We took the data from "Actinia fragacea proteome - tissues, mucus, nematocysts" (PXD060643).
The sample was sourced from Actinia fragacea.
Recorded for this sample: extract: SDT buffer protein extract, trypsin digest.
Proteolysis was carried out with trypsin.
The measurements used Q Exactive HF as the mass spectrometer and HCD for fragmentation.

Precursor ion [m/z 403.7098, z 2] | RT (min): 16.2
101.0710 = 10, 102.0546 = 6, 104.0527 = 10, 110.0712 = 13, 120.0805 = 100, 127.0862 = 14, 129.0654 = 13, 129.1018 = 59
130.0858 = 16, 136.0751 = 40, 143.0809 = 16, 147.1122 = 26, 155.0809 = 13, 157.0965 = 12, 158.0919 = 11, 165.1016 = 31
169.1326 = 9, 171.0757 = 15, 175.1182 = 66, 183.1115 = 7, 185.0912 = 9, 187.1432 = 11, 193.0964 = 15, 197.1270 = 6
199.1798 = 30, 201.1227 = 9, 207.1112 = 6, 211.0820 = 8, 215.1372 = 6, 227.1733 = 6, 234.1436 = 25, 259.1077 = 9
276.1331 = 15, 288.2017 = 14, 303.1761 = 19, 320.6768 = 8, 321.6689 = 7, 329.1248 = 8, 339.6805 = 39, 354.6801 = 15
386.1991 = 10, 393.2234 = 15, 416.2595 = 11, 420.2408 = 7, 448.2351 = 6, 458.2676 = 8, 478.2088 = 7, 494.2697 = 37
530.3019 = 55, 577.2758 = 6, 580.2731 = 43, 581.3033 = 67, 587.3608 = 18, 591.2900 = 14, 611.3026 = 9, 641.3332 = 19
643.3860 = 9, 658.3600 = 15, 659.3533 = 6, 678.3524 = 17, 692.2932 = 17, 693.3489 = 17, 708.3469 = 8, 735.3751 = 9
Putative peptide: AGPSTAFR, 99%
Calculated mass: 805.4083 Da; Error: -4.0 ppm; Share of listed intensity explained: 32%; Bond coverage: 6 of 7; From protein: Deleted in malignant brain tumors 1 protein-like (LOC116299620, A0A6P8IDD0); Location: 1910-1917
What each peak is:
101.0710 = 10 [a2], 102.0546 = 6 [?], 104.0527 = 10 [?], 110.0712 = 13 [?], 120.0805 = 100 [immonium F], 127.0862 = 14 [?], 129.0654 = 13 [b2], 129.1018 = 59 [?]
130.0858 = 16 [?], 136.0751 = 40 [?], 143.0809 = 16 [?], 147.1122 = 26 [?], 155.0809 = 13 [?], 157.0965 = 12 [?], 158.0919 = 11 [y1-NH3], 165.1016 = 31 [?]
169.1326 = 9 [?], 171.0757 = 15 [?], 175.1182 = 66 [y1], 183.1115 = 7 [?], 185.0912 = 9 [?], 187.1432 = 11 [?], 193.0964 = 15 [?], 197.1270 = 6 [?]
199.1798 = 30 [?], 201.1227 = 9 [?], 207.1112 = 6 [?], 211.0820 = 8 [?], 215.1372 = 6 [?], 227.1733 = 6 [?], 234.1436 = 25 [?], 259.1077 = 9 [?]
276.1331 = 15 [?], 288.2017 = 14 [?], 303.1761 = 19 [?], 320.6768 = 8 [?], 321.6689 = 7 [?], 329.1248 = 8 [?], 339.6805 = 39 [y6^2], 354.6801 = 15 [?]
386.1991 = 10 [?], 393.2234 = 15 [y3], 416.2595 = 11 [?], 420.2408 = 7 [?], 448.2351 = 6 [?], 458.2676 = 8 [?], 478.2088 = 7 [?], 494.2697 = 37 [y4]
530.3019 = 55 [?], 577.2758 = 6 [?], 580.2731 = 43 [?], 581.3033 = 67 [y5], 587.3608 = 18 [?], 591.2900 = 14 [?], 611.3026 = 9 [?], 641.3332 = 19 [?]
643.3860 = 9 [?], 658.3600 = 15 [?], 659.3533 = 6 [?], 678.3524 = 17 [y6], 692.2932 = 17 [?], 693.3489 = 17 [?], 708.3469 = 8 [?], 735.3751 = 9 [y7]